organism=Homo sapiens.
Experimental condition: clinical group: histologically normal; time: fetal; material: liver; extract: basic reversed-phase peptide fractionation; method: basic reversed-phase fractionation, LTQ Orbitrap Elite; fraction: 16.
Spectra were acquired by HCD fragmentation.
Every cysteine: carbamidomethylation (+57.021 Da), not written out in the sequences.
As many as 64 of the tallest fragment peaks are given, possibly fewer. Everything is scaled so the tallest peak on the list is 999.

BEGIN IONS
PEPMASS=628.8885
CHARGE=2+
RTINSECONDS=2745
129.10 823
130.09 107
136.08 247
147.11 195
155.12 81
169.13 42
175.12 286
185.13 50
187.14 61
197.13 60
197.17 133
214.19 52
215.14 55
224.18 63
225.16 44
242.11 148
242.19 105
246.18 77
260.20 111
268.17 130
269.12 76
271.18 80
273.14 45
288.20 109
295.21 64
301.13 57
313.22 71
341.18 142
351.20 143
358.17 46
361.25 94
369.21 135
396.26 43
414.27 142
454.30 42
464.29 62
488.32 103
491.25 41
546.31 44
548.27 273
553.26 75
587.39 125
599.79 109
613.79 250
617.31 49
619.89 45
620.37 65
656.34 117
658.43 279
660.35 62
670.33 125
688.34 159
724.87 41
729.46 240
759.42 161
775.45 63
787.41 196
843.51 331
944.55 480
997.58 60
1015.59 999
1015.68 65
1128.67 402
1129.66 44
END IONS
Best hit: KLATNAAVTVLR (99%)
Mods: none | Molecular formula: C55H101N17O16 | Monoisotopic mass: 1255.7612 Da | Explained intensity: 46% | Protein match: T-complex protein 1 subunit theta (CCT8, P50990) | Location: 509-520
Ions assigned: 175.12 = y1 +R; 288.20 = y2 +L; 488.32 = y4 +TV; 587.39 = y5 +V; 658.43 = y6 +A; 729.46 = y7 +A; 843.51 = y8 +N; 944.55 = y9 +T; 1015.59 = y10 +A; 1128.67 = y11 +L; 242.19 = b2 +KL; 313.22 = b3 +A; 414.27 = b4 +T; 271.18 = y2-NH3; 997.58 = y10-H2O; 224.18 = b2-H2O; 225.16 = b2-NH3; 295.21 = b3-H2O; 396.26 = b4-H2O; 214.19 = a2; 619.89 = precursor-H2O^2+; 620.37 = precursor-NH3^2+; 185.13 = int LA; 358.17 = int ATNA